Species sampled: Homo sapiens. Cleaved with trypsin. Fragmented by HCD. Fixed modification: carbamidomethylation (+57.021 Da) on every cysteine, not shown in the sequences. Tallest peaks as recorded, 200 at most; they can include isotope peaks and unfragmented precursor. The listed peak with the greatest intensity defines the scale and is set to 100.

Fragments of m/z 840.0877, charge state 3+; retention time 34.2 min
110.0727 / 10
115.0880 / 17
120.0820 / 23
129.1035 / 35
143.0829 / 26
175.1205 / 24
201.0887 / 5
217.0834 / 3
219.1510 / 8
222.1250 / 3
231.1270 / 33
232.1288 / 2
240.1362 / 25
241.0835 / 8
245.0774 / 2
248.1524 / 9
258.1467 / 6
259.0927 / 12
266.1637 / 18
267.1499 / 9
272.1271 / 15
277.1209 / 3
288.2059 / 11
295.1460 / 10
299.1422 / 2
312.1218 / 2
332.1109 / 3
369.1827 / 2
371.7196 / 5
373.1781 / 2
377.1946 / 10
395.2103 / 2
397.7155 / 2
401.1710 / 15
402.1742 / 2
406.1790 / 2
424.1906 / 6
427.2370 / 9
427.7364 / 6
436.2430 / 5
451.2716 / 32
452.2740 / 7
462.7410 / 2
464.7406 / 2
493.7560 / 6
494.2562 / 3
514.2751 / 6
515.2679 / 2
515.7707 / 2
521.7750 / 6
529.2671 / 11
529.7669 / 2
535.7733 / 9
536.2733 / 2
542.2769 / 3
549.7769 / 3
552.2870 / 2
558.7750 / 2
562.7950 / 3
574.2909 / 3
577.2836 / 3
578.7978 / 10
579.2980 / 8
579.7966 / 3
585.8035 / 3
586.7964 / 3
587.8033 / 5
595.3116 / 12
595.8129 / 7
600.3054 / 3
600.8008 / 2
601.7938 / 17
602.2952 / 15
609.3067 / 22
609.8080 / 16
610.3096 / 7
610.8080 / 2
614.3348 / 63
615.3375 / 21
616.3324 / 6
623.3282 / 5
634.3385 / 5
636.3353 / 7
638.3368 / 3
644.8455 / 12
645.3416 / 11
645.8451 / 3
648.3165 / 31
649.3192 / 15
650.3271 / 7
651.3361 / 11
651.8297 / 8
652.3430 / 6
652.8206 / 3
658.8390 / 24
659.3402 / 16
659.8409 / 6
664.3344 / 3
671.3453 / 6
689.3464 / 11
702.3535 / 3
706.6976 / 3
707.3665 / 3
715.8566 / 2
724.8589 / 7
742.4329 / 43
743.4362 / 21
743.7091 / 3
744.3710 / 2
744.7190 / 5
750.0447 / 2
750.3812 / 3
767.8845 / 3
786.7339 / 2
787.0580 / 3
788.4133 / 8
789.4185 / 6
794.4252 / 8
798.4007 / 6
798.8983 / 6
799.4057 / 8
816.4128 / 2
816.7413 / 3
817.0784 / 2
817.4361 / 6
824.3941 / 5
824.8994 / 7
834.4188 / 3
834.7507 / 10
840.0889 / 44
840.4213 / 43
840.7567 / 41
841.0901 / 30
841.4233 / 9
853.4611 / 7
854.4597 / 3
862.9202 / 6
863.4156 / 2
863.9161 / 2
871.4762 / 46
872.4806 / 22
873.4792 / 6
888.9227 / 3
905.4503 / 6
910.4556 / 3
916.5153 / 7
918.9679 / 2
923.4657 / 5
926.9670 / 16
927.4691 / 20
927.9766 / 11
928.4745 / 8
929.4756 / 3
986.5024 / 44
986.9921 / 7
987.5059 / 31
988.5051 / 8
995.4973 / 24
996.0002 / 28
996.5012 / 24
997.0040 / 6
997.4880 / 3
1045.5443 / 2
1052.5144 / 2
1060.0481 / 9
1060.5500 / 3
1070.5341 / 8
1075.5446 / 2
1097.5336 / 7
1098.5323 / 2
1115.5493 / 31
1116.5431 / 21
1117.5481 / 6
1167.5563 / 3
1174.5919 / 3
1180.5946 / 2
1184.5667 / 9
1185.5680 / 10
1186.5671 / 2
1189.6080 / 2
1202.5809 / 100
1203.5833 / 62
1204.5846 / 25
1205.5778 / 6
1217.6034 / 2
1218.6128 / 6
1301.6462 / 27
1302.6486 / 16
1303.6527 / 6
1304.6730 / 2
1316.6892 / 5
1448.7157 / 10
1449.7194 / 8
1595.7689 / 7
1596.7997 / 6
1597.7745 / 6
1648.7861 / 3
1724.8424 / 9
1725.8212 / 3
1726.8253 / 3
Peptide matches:
- AAEEKHKEFFVSEDEKYYLR, 99%
Modifications: none; Taxon: Homo sapiens; Measured neutral mass: 2517.241 Da
Matched peaks: 1202.5809 [y9+], 614.3348 [y4+], 1203.5833 [y9+ M+1], 871.4762 [y6+], 986.5024 [y7+], 840.0889 [parent+++], 840.4213 [parent+++ M+1], 742.4329 [y5+], 840.7567 [parent+++ M+2], 451.2716 [y3+], 648.3165 [b6-H2O+], 1115.5493 [y8+], 987.5059 [y7+ M+1], 841.0901 [parent+++ M+3], 996.0002 [y15++ M+1], 1301.6462 [y10+], 143.0829 [b2+], 240.1362 [internal EK-H2O], 1204.5846 [y9+ M+2], 995.4973 [y15++], 658.8390 [b11++], 996.5012 [y15++ M+2], 175.1205 [y1+], 120.0820 [imm. F], 872.4806 [y6+ M+1], 609.3067 [b10++], 1116.5431 [y8+ M+1], 743.4362 [y5+ M+1], 615.3375 [y4+ M+1], 927.4691 [y14++ M+1], 266.1637 [internal KH], 115.0880 [a2+], 601.7938 [y9++], 926.9670 [y14++], 659.3402 [b11++ M+1], 609.8080 [b10++ M+1], 1302.6486 [y10+ M+1], 401.1710 [b4+], 649.3192 [b6-H2O+ M+1], 272.1271 [b3+], 602.2952 [y9++ M+1], 259.0927 [internal EE], 288.2059 [y2+], 529.2671 [b5+], 927.9766 [y14++ M+2], 1185.5680 [y9-H2O+ M+1], 377.1946 [internal EKH-H2O], 1448.7157 [y11+], 110.0727 [imm. H], 295.1460 [internal FF], 267.1499 [internal FF-CO], 427.2370 [y6-H2O++], 1184.5667 [y9-H2O+], 1724.8424 [y13+], 535.7733 [b9++], 1070.5341 [b9+], 241.0835 [internal EE-H2O], 799.4057 [y12++ M+2], 794.4252 [b7+], 1449.7194 [y11+ M+1], 988.5051 [y7+ M+2], 928.4745 [y14++ M+3], 650.3271 [b6-H2O+ M+2], 853.4611 [y6-H2O+], 986.9921 [y15-NH3++], 610.3096 [b10++ M+2], 724.8589 [y11++], 452.2740 [y3+ M+1], 1097.5336 [y8-H2O+], 824.8994 [b14++ M+1], 493.7560 [y7++], 1303.6527 [y10+ M+2], 905.4503 [b8-H2O+], 1117.5481 [y8+ M+2], 427.7364 [y6-H2O++ M+1], 258.1467 [internal EK], 798.4007 [y12++], 1205.5778 [y9+ M+3], 424.1906 [internal EFF], 798.8983 [y12++ M+1], 873.4792 [y6+ M+2], 659.8409 [b11++ M+2], 862.9202 [y13++], 997.0040 [y15++ M+3], 201.0887 [internal AE], 923.4657 [b8+], 371.7196 [y5++], 436.2430 [y6++], 824.3941 [b14++], 888.9227 [b15++], 494.2562 [y7++ M+1], 542.2769 [internal HKEF], 816.7413 [y19+++ M+1], 217.0834 [internal SE], 702.3535 [b12++], 277.1209 [internal EF], 834.4188 [parent-NH3+++], 600.3054 [b10-H2O++], 854.4597 [y6-H2O+ M+1], 332.1109 [internal SED], 536.2733 [b9++ M+1], 552.2870 [internal KEFF], 245.0774 [internal ED], 863.4156 [y13++ M+1], 816.4128 [y19+++], 715.8566 [y11-H2O++], 817.0784 [y19+++ M+2], 395.2103 [internal EKH], 406.1790 [internal EFF-H2O], 1217.6034 [b10+], 1098.5323 [y8-H2O+ M+1], 402.1742 [b4+ M+1], 1186.5671 [y9-H2O+ M+2], 1189.6080 [a10+], 863.9161 [y13++ M+2], 610.8080 [b10++ M+3], 373.1781 [a4+], 397.7155 [b7++]